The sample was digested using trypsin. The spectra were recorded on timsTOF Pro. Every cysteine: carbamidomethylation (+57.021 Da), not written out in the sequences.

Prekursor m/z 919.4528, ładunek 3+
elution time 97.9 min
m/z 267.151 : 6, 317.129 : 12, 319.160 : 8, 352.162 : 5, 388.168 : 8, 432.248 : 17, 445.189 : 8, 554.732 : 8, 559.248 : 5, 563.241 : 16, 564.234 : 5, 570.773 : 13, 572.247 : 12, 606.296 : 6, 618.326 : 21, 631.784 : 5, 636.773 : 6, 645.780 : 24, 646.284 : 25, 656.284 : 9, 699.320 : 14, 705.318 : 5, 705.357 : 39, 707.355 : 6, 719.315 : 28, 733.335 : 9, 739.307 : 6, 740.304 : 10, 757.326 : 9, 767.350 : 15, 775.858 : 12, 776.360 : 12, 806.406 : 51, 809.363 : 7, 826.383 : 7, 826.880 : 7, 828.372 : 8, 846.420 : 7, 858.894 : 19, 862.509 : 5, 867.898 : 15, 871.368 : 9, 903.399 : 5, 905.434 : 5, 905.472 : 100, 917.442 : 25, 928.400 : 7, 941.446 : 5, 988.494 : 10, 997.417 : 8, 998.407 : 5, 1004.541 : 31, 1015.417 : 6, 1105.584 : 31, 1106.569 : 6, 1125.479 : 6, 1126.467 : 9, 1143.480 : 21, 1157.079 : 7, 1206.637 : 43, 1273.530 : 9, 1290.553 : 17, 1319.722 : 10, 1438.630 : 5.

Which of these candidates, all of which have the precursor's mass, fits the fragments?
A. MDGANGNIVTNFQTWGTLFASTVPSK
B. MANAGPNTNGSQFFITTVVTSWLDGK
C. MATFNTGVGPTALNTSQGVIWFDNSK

Answer: B

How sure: high
Ion assignments:
b3: 317.129
y3: 319.160
b4: 388.168
y4: 432.248
b5: 445.189
y5: 618.326
b7: 656.284
y6: 705.357
b8-H2O: 739.307
b8-NH3: 740.304
b8: 757.326
y7: 806.406
b9: 871.368
y8: 905.472
b10: 928.400
b11-H2O: 997.417
b11-NH3: 998.407
y9: 1004.541
b11: 1015.417
y10: 1105.584
b12-H2O: 1125.479
b12-NH3: 1126.467
b12: 1143.480
y11: 1206.637
b13-NH3: 1273.530
b13: 1290.553
y12: 1319.722